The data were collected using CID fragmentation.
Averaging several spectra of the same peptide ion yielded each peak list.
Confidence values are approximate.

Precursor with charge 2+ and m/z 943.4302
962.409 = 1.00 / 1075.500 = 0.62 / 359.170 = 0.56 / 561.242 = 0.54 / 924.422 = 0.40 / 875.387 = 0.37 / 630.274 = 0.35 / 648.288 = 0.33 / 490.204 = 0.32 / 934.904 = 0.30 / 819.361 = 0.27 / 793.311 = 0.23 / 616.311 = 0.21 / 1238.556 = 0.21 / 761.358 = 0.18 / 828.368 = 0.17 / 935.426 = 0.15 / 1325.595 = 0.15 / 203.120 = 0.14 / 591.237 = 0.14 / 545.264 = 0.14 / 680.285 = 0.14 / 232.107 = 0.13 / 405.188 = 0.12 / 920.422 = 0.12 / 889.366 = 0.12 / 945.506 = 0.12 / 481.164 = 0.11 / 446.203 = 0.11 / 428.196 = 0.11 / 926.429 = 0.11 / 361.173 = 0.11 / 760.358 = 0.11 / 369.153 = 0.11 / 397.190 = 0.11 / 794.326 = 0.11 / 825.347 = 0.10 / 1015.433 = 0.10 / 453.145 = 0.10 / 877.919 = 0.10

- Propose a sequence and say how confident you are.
  MVQMASYLSDGSANQQR, confident, 99%

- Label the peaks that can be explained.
    545.264 y4+
  616.311 y5+
  760.358 y7+
  875.387 y8+
  962.409 y9+
  1075.500 y10+
  1238.556 y11+
  1325.595 y12+
  828.368 y15++
  877.919 y16++
  359.170 b3+
  490.204 b4+
  561.242 b5+
  648.288 b6+
  924.422 b8+
  819.361 y15-H2O++
  630.274 b6-H2O+
  793.311 b7-H2O+
  794.326 b7-NH3+
  203.120 a2+
  934.904 prec-NH3++

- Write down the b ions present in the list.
  b3, b4, b5, b6 and b8.

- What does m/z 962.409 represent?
  The signal at m/z 962.409 corresponds to y9+, namely the last 9 residues (SDGSANQQR), charge 1+.

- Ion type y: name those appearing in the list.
  y4, y5, y7, y8, y9, y10, y11, y12, y15 and y16.